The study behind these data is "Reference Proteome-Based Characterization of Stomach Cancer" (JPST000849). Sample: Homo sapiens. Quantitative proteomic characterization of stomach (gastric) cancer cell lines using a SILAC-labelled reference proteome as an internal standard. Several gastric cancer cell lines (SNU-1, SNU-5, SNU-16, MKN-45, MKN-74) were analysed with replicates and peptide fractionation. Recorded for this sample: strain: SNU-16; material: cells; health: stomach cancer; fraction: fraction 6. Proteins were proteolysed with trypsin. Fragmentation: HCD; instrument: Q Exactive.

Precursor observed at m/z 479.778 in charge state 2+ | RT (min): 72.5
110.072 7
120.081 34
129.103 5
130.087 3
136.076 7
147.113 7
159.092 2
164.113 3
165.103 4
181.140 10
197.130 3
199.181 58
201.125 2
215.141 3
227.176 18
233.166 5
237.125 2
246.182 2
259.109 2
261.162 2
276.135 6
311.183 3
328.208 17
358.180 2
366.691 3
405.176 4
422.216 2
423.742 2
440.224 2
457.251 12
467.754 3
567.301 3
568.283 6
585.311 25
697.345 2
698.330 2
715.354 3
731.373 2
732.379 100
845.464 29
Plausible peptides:
1) ILFQEFR(+6.02)	0.99
PTMs: a heavy SILAC label on R7
Chemical formula: C40[13C]6H69N11O11
Theoretical neutral mass: 957.5379 Da
Bond coverage: 6 of 6
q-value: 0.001
From protein: Myosin-14 (MYH14, Q7Z406)
Neutral mass: 957.541 Da
Stretches of unproven order: none
Annotation:
110.072 7 unassigned
120.081 34 immonium F
129.103 5 unassigned
130.087 3 unassigned
136.076 7 unassigned
147.113 7 unassigned
159.092 2 unassigned
164.113 3 y1-NH3
165.103 4 unassigned
181.140 10 y1
197.130 3 unassigned
199.181 58 a2
201.125 2 unassigned
215.141 3 unassigned
227.176 18 b2
233.166 5 LF-CO internal
237.125 2 unassigned
246.182 2 unassigned
259.109 2 unassigned
261.162 2 LF internal
276.135 6 FQ internal
311.183 3 y2-NH3
328.208 17 y2
358.180 2 y5-NH3^2
366.691 3 y5^2
405.176 4 FQE internal
422.216 2 unassigned
423.742 2 unassigned
440.224 2 y3-NH3
457.251 12 y3
467.754 3 unassigned
567.301 3 y4-H2O
568.283 6 y4-NH3
585.311 25 y4
697.345 2 unassigned
698.330 2 unassigned
715.354 3 y5-NH3
731.373 2 unassigned
732.379 100 y5
845.464 29 y6